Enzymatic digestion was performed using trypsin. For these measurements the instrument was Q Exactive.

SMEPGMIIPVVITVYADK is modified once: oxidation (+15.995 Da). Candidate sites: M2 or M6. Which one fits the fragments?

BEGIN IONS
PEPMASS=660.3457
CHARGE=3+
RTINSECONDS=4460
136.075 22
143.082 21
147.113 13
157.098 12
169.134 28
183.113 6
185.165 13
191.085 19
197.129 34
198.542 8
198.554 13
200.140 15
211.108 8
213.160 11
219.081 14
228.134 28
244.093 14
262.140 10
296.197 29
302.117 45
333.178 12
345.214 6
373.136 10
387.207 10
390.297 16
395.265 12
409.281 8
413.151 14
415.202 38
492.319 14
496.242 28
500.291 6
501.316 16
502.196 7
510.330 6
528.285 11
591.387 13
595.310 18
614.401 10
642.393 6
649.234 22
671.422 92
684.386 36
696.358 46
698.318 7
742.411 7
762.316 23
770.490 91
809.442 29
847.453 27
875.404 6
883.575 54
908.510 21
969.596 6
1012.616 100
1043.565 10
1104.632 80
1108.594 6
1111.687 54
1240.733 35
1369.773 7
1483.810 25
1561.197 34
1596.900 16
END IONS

With the modification on M6 there is a fit to b2+ at 219.081 and b5+ at 502.196; with it on M2 there is not. The answer is M6, corresponding to SMEPGM(+15.99)IIPVVITVYADK.

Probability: 0.99
Ion assignments: imm Y = 136.075, y1+ = 147.113, a2+ = 191.085, b2+ = 219.081, y2+ = 262.140, int PVV = 296.197, int PGM(+15.99) = 302.117, y3+ = 333.178, int IPVV = 409.281, int PGM(+15.99)I = 415.202, y4+ = 496.242, b5+ = 502.196, int PVVIT = 510.330, int PGM(+15.99)II = 528.285, y5+ = 595.310, b6+ = 649.234, y6+ = 696.358, b7-CH4SO+ = 698.318, b7+ = 762.316, y7+ = 809.442, b8+ = 875.404, y8+ = 908.510, y10+ = 1104.632